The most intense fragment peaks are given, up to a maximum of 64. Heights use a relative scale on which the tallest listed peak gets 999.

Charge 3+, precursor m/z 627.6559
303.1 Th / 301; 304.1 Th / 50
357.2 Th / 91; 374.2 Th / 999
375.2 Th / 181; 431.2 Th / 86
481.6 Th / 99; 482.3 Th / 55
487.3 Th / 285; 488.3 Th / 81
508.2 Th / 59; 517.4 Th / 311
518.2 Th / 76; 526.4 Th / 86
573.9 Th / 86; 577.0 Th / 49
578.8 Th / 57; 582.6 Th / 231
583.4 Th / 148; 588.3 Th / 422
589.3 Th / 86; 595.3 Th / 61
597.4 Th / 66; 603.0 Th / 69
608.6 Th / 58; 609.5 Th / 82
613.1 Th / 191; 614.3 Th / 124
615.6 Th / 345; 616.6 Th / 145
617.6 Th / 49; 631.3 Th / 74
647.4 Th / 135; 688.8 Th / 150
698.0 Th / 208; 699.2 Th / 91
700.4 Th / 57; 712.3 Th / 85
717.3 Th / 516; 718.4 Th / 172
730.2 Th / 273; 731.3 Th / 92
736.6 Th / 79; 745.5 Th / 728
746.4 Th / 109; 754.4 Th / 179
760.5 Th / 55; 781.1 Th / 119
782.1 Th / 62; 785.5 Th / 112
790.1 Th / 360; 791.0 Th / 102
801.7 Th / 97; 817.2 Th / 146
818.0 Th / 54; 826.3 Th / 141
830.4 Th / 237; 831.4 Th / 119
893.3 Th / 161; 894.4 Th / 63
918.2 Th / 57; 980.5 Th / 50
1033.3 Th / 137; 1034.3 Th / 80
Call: [Acetyl]-STAESIVYSALETLAQR 70%; alternatively anything else 30%
Precursor neutral mass: 1879.946 Da
Ions assigned:
ion	m/z
y2	303.1
y3	374.2
y3 13C	375.2
b4	431.2
y4	487.3
y4 13C	488.3
b10-H2O++	517.4
b10++	526.4
b11-H2O++	573.9
y5	588.3
y5 13C	589.3
b6	631.3
b12++	647.4
b13-H2O++	688.8
b13++	698.0
b7-H2O	712.3
y6	717.3
y6 13C	718.4
b7	730.2
b7 13C	731.3
b14-H2O++	745.5
b14++	754.4
b15++	790.1
y7	830.4
y7 13C	831.4
b8	893.3
b8 13C	894.4
b9	980.5

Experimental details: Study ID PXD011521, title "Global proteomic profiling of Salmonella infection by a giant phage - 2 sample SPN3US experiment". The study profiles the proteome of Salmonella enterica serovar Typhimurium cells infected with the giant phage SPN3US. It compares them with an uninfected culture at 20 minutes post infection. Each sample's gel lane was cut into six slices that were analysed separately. Cleavage enzyme: trypsin. Spectrometer: LTQ Orbitrap Velos. Fragment masses are of low resolution, good to about 0.5 m/z.